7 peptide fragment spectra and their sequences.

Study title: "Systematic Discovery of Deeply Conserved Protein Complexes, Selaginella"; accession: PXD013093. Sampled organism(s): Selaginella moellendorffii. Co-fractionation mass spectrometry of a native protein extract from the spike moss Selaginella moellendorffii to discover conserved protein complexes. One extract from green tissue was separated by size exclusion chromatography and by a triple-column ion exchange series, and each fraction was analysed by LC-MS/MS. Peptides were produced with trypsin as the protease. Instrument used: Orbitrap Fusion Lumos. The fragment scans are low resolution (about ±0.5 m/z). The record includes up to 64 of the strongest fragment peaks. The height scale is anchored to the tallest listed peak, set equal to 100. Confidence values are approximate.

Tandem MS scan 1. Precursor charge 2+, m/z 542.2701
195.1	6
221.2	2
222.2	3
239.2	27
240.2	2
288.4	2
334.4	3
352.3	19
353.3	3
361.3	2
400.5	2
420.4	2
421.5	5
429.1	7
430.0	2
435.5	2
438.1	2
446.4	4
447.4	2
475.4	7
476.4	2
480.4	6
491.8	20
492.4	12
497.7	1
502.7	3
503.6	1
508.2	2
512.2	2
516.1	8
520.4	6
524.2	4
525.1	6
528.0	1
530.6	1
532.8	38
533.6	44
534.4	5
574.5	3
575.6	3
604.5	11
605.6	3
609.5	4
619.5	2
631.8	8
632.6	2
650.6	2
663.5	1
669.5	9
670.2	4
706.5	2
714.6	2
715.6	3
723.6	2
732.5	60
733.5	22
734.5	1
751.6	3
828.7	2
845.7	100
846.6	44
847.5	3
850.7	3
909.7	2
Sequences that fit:
1) THIQENWR (99%)
Modifications: none | Observed mass: 1082.526 Da | Order not fixed by the main ion series: none
Assigned peaks: 845.7 y6, 732.5 y5, 846.6 y6 isotope, 533.6 precursor-H2O 2+, 239.2 b2, 733.5 y5 isotope, 491.8 y7 2+, 352.3 b3, 604.5 y4, 475.4 y3, 480.4 b4, 609.5 b5, 605.6 y4 isotope, 353.3 b3 isotope, 334.4 b3-H2O, 909.7 b7, 723.6 b6, 361.3 y2, 476.4 y3 isotope

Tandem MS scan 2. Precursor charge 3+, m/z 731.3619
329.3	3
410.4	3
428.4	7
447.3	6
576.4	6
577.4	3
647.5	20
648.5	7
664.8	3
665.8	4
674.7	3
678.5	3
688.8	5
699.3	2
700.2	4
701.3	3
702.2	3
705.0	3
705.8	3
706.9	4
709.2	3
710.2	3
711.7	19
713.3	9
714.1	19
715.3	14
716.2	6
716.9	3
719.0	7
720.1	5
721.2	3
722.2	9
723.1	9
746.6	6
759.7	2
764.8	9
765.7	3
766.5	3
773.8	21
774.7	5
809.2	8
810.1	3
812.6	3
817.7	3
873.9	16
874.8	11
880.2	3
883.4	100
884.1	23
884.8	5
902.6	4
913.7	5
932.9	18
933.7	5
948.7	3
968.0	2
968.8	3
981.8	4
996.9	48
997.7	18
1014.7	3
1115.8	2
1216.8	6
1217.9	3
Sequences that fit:
1) SLGAVPQVHAENGDAVAEGQSR (99%)
Modifications: none | Observed mass: 2191.064 Da | Order not fixed by the main ion series: S1-L2, G3-A4, P6-A15, G19-R22
Assigned peaks: 883.4 y17 2+, 996.9 y20 2+, 773.8 b16 2+, 647.5 y6, 932.9 y18 2+, 873.9 b18 2+, 764.8 b16-H2O 2+, 809.2 b17 2+, 428.4 b5, 648.5 y6 isotope, 576.4 y5, 447.3 y4, 746.6 y7, 329.3 b4, 410.4 b5-H2O

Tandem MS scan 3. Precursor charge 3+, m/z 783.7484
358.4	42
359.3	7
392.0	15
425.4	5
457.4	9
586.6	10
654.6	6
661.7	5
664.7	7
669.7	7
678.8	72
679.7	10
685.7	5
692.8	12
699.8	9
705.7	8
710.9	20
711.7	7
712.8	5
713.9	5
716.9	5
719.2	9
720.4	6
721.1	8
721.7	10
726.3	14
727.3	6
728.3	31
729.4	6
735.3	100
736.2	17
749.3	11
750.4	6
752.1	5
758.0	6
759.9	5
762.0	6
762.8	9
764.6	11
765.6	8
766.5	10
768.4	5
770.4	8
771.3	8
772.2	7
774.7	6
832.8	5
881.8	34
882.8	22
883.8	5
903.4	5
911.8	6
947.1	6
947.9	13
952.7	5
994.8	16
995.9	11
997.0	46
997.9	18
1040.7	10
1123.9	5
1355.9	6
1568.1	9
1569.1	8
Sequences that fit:
1) AIAAHTAGAFEWEIVPVEVPGGK (99%)
Modifications: none | Observed mass: 2348.223 Da | Order not fixed by the main ion series: A1-A9, P20-K23
Assigned peaks: 735.3 b14 2+, 678.8 b13 2+, 358.4 y4, 881.8 y9, 994.8 y10, 392.0 y8 2+, 726.3 b14-H2O 2+, 995.9 y10 isotope, 764.6 b9, 586.6 y6, 1040.7 b11, 457.4 y5, 1568.1 b15, 1569.1 b15 isotope, 359.3 y4 isotope, 947.1 b18 2+, 911.8 b10, 1355.9 b13, 1123.9 y11, 685.7 y7

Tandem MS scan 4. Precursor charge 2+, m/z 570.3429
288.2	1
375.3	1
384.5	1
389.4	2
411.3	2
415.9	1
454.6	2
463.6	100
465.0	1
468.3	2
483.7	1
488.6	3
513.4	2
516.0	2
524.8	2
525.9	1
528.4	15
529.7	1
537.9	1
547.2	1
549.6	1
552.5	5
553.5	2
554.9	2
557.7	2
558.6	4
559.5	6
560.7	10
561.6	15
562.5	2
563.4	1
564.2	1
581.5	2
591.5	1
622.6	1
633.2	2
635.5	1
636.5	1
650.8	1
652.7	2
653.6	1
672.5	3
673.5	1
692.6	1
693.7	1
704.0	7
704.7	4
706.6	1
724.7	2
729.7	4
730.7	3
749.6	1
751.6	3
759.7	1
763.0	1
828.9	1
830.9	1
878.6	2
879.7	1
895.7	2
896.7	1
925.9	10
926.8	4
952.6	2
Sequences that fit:
1) DVPVGIAVTLR (99%)
Modifications: none | Observed mass: 1138.671 Da | Order not fixed by the main ion series: D1-V2, P3-V4, T9-R11
Assigned peaks: 463.6 y9 2+, 561.6 precursor-H2O 2+, 925.9 y9, 559.5 y5, 926.8 y9 isotope, 729.7 y7, 488.6 y4, 751.6 b8, 672.5 y6, 389.4 y3, 652.7 b7, 673.5 y6 isotope, 653.6 b7 isotope

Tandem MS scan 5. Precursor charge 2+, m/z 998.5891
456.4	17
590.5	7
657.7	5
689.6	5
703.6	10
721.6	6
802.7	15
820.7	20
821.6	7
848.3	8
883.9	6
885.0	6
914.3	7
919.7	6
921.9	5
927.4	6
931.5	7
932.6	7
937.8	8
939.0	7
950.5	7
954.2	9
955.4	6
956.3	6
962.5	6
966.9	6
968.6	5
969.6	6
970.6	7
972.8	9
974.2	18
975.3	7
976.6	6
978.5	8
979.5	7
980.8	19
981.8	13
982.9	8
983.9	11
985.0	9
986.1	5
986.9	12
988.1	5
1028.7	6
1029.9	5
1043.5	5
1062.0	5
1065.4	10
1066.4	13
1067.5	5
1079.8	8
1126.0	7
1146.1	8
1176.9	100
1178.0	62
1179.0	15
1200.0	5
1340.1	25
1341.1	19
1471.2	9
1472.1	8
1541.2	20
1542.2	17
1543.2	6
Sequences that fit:
1) LVSLLMYPSPNVLIPALR (90%)
Modifications: none | Observed mass: 1995.164 Da | Order not fixed by the main ion series: L1-L5, S9-I14, P15-R18
Assigned peaks: 1176.9 y11, 1178.0 y11 isotope, 1340.1 y12, 1541.2 b14, 820.7 b7, 1341.1 y12 isotope, 456.4 y4, 1542.2 b14 isotope, 802.7 b7-H2O, 986.9 b9-H2O, 1471.2 y13, 1472.1 y13 isotope, 1079.8 y10, 821.6 b7 isotope, 1062.0 y10-H2O, 988.1 b9-H2O isotope, 657.7 b6

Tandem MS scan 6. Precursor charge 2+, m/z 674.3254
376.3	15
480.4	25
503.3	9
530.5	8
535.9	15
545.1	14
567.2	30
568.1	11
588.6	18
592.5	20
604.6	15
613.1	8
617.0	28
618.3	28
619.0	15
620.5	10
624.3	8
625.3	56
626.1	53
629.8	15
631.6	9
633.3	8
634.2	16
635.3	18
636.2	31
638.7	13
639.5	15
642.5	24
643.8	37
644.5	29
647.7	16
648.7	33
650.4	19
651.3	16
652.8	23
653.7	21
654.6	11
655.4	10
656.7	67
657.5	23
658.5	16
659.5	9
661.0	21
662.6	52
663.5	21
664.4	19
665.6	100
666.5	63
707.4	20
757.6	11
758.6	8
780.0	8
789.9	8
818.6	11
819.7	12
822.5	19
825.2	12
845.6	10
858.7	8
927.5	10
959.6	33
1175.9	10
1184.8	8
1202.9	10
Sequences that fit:
1) ATGGGGESVEVEQK (90%)
Modifications: none | Observed mass: 1346.636 Da | Order not fixed by the main ion series: A1-T2, G3-E7, S8-E10, V11-K14
Assigned peaks: 665.6 precursor-H2O 2+, 588.6 y12 2+, 818.6 y7, 503.3 y4, 530.5 b7

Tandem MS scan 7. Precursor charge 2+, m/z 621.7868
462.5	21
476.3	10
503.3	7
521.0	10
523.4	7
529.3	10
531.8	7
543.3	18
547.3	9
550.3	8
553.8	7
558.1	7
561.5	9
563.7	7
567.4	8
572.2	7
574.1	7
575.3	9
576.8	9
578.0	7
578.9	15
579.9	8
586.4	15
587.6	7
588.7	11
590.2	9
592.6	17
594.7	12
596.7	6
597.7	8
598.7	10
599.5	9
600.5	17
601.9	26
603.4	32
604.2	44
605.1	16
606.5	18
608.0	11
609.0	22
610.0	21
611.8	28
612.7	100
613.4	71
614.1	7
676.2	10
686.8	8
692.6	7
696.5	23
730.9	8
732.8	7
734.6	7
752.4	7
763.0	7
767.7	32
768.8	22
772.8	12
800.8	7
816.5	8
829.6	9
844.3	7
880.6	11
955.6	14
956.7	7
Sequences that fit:
1) SAEGMAAYVESK (99%)
Modifications: none | Observed mass: 1241.559 Da | Order not fixed by the main ion series: S1-E3, G4-M5, A7-Y8, E10-K12
Assigned peaks: 612.7 precursor-H2O 2+, 767.7 y7, 696.5 y6, 462.5 y4, 600.5 b7-H2O, 955.6 y9, 880.6 b9, 529.3 b6-H2O, 476.3 b5, 547.3 b6, 956.7 y9 isotope